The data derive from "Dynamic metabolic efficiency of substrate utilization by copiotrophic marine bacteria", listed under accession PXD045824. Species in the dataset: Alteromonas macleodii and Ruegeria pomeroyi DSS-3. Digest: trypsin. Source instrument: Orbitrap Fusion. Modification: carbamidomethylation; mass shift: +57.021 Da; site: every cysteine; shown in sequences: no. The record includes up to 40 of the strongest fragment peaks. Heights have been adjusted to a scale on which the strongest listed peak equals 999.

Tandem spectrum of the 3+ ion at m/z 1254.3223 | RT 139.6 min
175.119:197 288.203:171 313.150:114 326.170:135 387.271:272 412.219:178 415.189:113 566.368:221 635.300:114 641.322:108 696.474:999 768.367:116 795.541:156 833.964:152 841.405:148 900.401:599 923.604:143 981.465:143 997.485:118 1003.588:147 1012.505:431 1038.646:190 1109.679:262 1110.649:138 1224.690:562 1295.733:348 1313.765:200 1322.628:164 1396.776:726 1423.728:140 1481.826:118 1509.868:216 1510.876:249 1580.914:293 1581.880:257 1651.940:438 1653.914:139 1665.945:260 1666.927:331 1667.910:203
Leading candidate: GKNDGIDIAGAPGSAVSAAEAGTVAAITADADQVPIVVIR
P(correct): 90%
Next best: -
Modifications: none; Chemical formula: C161H270N46O57; Theoretical neutral mass: 3759.9643 Da; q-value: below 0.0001; Protein's organism: Ruegeria pomeroyi; Precursor neutral mass: 3759.945 Da; Stretches of unproven order: G1-D4, G5-A11, P12-V16, S17-V24, P35-V37
Matched peaks: 175.119: y1, 288.203: y2, 313.150: internal-APGS, 387.271: y3, 412.219: internal-PGSAV, 415.189: b4, 696.474: y6, 795.541: y7, 923.604: y8, 997.485: b23-NH3(2+), 1012.505: b11, 1038.646: y9, 1109.679: y10, 1224.690: y11, 1295.733: y12, 1396.776: y13, 1423.728: b16, 1509.868: y14, 1510.876: y14 13C, 1580.914: y15, 1651.940: y16